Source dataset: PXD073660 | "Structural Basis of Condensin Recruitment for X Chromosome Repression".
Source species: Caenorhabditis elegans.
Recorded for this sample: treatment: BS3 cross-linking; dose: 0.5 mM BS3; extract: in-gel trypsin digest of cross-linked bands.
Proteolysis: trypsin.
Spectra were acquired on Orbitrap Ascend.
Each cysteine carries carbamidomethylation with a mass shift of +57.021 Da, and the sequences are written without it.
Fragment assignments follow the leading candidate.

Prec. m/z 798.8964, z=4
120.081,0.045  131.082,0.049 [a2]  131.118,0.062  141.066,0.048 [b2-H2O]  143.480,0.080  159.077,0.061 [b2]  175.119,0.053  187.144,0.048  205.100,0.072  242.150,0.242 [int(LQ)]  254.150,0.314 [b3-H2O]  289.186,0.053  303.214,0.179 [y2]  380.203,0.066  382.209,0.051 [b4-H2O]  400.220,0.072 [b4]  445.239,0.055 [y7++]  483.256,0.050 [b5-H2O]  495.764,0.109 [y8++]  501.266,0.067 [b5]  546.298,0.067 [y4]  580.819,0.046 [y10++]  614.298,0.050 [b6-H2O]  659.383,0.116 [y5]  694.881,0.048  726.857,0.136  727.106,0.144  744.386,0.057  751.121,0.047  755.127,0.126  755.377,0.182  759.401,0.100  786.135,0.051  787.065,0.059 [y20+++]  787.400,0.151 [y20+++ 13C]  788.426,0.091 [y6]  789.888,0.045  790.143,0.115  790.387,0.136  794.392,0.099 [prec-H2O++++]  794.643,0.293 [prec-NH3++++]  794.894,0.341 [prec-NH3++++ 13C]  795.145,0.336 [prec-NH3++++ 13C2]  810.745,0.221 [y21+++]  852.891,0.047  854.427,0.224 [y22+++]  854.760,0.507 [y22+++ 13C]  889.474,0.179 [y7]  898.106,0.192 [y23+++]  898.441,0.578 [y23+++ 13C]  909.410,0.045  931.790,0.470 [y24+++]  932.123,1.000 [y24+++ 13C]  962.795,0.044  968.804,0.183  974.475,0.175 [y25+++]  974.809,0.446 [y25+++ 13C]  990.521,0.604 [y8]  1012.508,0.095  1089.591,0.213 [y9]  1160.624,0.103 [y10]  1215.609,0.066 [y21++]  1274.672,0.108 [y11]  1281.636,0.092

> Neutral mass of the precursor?
3191.556 Da, calculated as (m/z − 1.00728) × 4.

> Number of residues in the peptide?
The peptide has 28 residues.

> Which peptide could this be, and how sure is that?
#1 GTLQTMMAENIRDNTELNAVTTELQDRK	firm

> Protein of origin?
Chromosome condensation protein dpy-27 (dpy-27, P48996), residues 534 to 561.

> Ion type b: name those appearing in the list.
b2, b4 and b5.